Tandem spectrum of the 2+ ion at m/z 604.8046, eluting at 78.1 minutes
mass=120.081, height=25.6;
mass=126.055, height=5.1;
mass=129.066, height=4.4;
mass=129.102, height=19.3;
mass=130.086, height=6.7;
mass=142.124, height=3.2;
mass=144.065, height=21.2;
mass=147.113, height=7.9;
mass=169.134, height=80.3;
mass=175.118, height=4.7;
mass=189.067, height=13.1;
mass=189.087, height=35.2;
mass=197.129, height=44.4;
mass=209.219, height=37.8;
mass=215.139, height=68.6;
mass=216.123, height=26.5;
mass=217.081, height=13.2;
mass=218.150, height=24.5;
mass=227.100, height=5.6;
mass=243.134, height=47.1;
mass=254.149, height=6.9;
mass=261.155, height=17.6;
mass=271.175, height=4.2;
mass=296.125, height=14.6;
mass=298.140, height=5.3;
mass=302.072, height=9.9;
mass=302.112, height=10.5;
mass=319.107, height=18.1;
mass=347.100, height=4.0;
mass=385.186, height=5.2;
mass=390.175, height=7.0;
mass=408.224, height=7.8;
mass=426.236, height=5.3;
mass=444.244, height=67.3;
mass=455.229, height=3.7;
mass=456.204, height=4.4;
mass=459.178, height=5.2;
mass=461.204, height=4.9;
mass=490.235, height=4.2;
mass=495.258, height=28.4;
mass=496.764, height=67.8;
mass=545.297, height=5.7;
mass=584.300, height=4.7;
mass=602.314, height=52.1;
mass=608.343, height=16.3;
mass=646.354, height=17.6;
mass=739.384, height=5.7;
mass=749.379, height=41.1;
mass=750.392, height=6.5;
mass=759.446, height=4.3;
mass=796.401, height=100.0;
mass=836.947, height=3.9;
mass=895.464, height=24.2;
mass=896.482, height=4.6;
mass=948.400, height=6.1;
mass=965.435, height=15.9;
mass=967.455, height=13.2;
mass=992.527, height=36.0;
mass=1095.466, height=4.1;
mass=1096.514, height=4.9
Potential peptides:
1. DTPVGMISFNK [0.99]
Formula: C53H85N13O17S
Explained intensity: 37%
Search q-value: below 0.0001
Source protein: GNAT family N-acetyltransferase (BSQ49_10030, A0A3S6QWC9)
Fragment ions: 147.113 [y1], 261.155 [y2], 408.224 [y3], 495.258 [y4], 608.343 [y5], 739.384 [y6], 796.401 [y7], 895.464 [y8], 992.527 [y9], 496.764 [y9^2], 217.081 [b2], 129.102 [y1-H2O], 130.086 [y1-NH3], 296.125 [b3-H2O], 189.087 [a2], 254.149 [int. PVG], 120.081 [Imm-F]

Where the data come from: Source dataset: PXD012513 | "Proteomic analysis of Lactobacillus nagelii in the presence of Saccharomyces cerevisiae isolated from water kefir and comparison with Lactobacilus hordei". Experimental condition: organism: Liquorilactobacillus hordei; strain: TMW 1.1822; material: whole culture cells; treatment: none (single culture); time: 10 hour; medium: water kefir medium. Digestion was done with trypsin. Run on Q Exactive HF, fragmented with HCD.